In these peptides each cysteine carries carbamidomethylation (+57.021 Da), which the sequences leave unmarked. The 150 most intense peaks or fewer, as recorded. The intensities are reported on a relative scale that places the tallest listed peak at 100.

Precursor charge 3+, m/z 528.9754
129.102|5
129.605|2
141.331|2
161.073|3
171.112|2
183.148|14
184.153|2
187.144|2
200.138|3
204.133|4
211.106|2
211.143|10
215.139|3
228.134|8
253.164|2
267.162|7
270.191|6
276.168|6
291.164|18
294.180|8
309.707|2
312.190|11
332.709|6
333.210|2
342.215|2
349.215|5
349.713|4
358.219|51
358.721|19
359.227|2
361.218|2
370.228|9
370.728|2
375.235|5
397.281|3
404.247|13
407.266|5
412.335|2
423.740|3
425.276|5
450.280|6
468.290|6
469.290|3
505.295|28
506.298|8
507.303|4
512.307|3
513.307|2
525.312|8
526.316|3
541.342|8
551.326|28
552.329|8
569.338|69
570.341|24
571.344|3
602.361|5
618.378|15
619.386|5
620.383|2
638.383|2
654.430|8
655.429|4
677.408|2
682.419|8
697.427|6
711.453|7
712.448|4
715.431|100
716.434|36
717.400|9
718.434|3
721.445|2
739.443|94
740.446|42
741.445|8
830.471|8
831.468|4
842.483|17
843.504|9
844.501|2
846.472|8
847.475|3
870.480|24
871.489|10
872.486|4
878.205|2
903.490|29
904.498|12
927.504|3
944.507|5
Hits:
1. RIPTTIGMPLTISGK	firm
Formula: C70H125N19O20S | Monoisotopic mass: 1583.9069 Da | Precursor error: -1.6 ppm | Intensity explained: 88% | Cleavages seen: 11 of 14 | Measured neutral mass: 1583.904 Da
Peak annotations: 204.133: y2, 291.164: y3, 404.247: y4, 505.295: y5, 618.378: y6, 715.431: y7, 358.219: y7 2+, 846.472: y8, 423.740: y8 2+, 903.490: y9, 270.191: b2, 468.290: b4, 569.338: b5, 682.419: b6, 739.443: b7, 370.228: b7 2+, 870.480: b8, 129.102: y1-H2O, 697.427: y7-H2O, 349.215: y7-H2O 2+, 253.164: b2-NH3, 450.280: b4-H2O, 551.326: b5-H2O, 276.168: b5-H2O 2+, 332.709: b6-H2O 2+, 361.218: b7-H2O 2+, 541.342: a5, 654.430: a6, 711.453: a7, 842.483: a8, 171.112: IG internal, 183.148: IP-CO internal, 187.144: TI-CO internal, 211.143: IP internal, 215.139: TI internal, 294.180: IPT-H2O internal, 312.190: IPT internal, 425.276: PLTI internal, 512.307: PLTIS internal, 184.153: IP-CO internal isotope, 333.210: b6-H2O 2+ isotope, 349.713: y7-H2O 2+ isotope, 358.721: y7 2+ isotope, 359.227: y7 2+ 2nd isotope, 370.728: b7 2+ isotope, 469.290: b4 isotope, 506.298: y5 isotope, 507.303: y5 2nd isotope, 552.329: b5-H2O isotope, 570.341: b5 isotope, 571.344: b5 2nd isotope, 619.386: y6 isotope, 620.383: y6 2nd isotope, 655.429: a6 isotope, 716.434: y7 isotope, 740.446: b7 isotope, 741.445: b7 2nd isotope, 847.475: y8 isotope, 871.489: b8 isotope, 872.486: b8 2nd isotope, 904.498: y9 isotope

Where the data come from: Sample origin: Caenorhabditis elegans. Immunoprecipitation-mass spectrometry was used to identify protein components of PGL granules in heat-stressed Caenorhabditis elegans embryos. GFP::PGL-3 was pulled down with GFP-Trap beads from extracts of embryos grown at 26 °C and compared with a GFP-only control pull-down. The digestion used trypsin. Instrument used: Orbitrap Exploris 480. Fragmentation used: HCD.